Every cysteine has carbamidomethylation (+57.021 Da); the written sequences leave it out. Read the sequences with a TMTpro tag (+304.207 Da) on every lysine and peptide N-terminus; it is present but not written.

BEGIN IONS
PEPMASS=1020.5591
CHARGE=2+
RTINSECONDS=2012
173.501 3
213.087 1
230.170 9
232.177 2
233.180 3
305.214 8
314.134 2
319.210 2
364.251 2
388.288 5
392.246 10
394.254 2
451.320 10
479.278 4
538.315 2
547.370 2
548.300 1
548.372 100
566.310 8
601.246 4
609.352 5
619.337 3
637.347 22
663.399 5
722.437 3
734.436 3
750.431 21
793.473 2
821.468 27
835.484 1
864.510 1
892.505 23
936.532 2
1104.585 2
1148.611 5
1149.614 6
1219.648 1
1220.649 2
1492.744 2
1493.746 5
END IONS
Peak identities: internal PD (213.087), intact tag (305.214), internal PDT (314.134), a1 (364.251), b1 (392.246), y1 (451.320), b2 (479.278), a3 (538.315), b3-18 (548.300), y2 (548.372), b3 (566.310), internal PDTTAD (601.246), a4 (609.352), b4-18 (619.337), b4 (637.347), y3 (663.399), a5 (722.437), y4 (734.436), b5 (750.431), a6 (793.473), b6 (821.468), y5 (835.484), a7 (864.510), b7 (892.505), y6 (936.532), b9 (1104.585), y8 (1148.611), y8 13C (1149.614), y9 (1219.648), y9 13C (1220.649), b13 (1492.744)
Assignment: SSSALAAPDTTADPK, probability 99%
Theoretical neutral mass: 2039.1032 Da
Precursor mass error: +0.2 ppm
Share of listed intensity explained: 90%
Backbone bonds with an ion: 13 of 14
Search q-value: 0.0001
Observed mass: 2039.104 Da
Order not shown by the fragments: P8-D9

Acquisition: Sample from Rattus norvegicus. Experimental condition: material: whole brain. The protein sample was treated with trypsin for digestion. Note that the data were acquired on Orbitrap Fusion with HCD fragmentation.